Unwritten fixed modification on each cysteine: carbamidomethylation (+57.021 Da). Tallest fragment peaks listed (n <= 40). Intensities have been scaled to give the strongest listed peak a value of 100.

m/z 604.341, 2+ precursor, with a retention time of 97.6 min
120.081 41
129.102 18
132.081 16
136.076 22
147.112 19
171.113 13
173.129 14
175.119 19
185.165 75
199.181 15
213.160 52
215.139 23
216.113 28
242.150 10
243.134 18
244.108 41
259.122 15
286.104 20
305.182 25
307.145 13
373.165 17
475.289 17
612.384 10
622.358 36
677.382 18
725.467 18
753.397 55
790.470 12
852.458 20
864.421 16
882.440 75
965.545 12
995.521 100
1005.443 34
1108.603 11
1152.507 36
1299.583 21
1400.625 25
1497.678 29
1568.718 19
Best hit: VLLEMFGISAK
Posterior probability: 99%
Mods: none | Molecular formula: C56H94N12O15S | Calculated mass: 1206.6682 Da | Protein: transketolase (g.28438, A0A1B6FLZ4) | Order taken from the database: G7-I8, S9-A10
Fragment matches: 147.112 y1, 305.182 y3, 475.289 y5, 622.358 y6, 753.397 y7, 882.440 y8, 995.521 y9, 1108.603 y10, 213.160 b2, 129.102 y1-H2O, 864.421 y8-H2O, 185.165 a2, 171.113 int. GI, 215.139 int. LE-CO, 243.134 int. LE, 120.081 imm(F)

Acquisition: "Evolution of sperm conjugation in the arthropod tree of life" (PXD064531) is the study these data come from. Conditions of this sample: organism: Cuerna striata; material: spermatostyles (pooled from several males); extract: SDS-PAGE gel slice, in-gel tryptic digest; fraction: gel slice 4. Protease: trypsin. MS instrument: Orbitrap Fusion Lumos.